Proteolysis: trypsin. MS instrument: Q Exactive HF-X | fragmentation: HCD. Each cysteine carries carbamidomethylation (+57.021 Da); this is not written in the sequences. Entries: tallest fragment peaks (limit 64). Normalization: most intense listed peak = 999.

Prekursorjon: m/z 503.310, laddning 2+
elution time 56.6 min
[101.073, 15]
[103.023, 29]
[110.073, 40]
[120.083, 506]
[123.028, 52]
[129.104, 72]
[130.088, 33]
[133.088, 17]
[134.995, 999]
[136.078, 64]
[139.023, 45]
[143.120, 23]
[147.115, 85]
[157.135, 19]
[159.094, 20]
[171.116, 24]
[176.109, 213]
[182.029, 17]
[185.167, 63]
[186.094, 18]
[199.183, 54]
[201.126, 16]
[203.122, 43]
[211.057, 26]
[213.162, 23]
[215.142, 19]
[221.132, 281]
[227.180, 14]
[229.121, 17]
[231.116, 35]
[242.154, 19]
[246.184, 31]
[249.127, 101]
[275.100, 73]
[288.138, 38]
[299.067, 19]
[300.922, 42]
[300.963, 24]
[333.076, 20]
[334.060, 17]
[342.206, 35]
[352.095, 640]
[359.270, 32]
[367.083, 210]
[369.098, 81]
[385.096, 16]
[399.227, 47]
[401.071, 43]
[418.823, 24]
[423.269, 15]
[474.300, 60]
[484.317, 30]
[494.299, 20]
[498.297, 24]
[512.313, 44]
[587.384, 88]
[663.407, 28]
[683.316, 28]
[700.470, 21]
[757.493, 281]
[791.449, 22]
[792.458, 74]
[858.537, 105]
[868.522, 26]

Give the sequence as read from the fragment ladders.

The uncharged mass of the precursor at m/z 503.310 (2+) is 1004.605 Da.

y series, read from the C-terminus, starting from water plus a proton (19.018):
y1 147.115: +128.097 = K
y2 246.184: +99.069 = V
y3 359.270: +113.086 = L/I
y4 474.300: +115.030 = D
y5 587.384: +113.084 = L/I
y6 700.470: +113.086 = L/I
y7 757.493: +57.023 = G
y8 858.537: +101.044 = T
From the final y ion to the full peptide (MH+): 147.08 = F

Peptide: FTGIIDLVK | calculated mass: 1004.591 Da. The mass differences alone cannot distinguish L from I.

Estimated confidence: 0.99
Fragment assignments: immonium F at 120.083, y1-H2O at 129.104, y1-NH3 at 130.088, y1 at 147.115, a2 at 221.132, b2-H2O at 231.116, y2 at 246.184, b2 at 249.127, b3-H2O at 288.138, IID internal at 342.206, y3 at 359.270, GIID internal at 399.227, y4 at 474.300, parent-H2O++ at 494.299, y5 at 587.384, y6 at 700.470, y7 at 757.493, y8 at 858.537